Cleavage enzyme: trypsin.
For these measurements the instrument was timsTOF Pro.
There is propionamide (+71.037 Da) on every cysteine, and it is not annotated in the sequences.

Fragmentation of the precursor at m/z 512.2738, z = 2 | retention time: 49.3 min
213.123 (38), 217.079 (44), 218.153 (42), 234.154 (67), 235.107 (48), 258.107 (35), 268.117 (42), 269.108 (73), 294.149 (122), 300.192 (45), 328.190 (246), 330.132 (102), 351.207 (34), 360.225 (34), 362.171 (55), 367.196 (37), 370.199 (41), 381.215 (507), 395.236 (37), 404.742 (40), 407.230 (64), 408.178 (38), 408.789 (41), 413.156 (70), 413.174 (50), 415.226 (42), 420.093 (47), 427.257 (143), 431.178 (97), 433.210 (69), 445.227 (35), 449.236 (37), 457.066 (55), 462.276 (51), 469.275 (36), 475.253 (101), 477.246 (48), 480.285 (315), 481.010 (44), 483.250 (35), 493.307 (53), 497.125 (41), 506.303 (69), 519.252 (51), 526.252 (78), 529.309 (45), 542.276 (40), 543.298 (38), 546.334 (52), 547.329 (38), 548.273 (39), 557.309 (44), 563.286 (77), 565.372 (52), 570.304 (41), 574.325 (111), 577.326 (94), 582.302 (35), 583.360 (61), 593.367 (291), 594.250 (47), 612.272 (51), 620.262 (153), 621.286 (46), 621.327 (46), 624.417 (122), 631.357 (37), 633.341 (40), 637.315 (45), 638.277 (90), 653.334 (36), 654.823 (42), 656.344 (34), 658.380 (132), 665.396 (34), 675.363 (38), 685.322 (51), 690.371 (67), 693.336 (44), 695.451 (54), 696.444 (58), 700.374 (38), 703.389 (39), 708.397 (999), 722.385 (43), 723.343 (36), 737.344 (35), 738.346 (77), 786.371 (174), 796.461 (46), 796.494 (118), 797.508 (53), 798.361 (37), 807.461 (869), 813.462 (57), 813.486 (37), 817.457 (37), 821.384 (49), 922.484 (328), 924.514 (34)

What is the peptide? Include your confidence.
1. TDVDIVFSK (99%)

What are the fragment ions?
381.22 = y3 | 480.29 = y4 | 593.37 = y5 | 708.40 = y6 | 807.46 = y7 | 922.48 = y8 | 217.08 = b2 | 431.18 = b4 | 462.28 = y4-H2O | 690.37 = y6-H2O | 395.24 = y7-H2O++ | 413.17 = b4-H2O | 526.25 = b5-H2O | 235.11 = int(FS) | 328.19 = int(VDI) | 330.13 = int(DVD) | 427.26 = int(VDIV) | 475.25 = int(DIVF)

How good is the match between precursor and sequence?
The m/z should be 512.2715 in theory, so the error is +4.5 ppm.

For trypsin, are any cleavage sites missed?
Zero.

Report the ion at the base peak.
That peak, m/z 708.397, is y6: the last 6 residues (DIVFSK), charge 1+.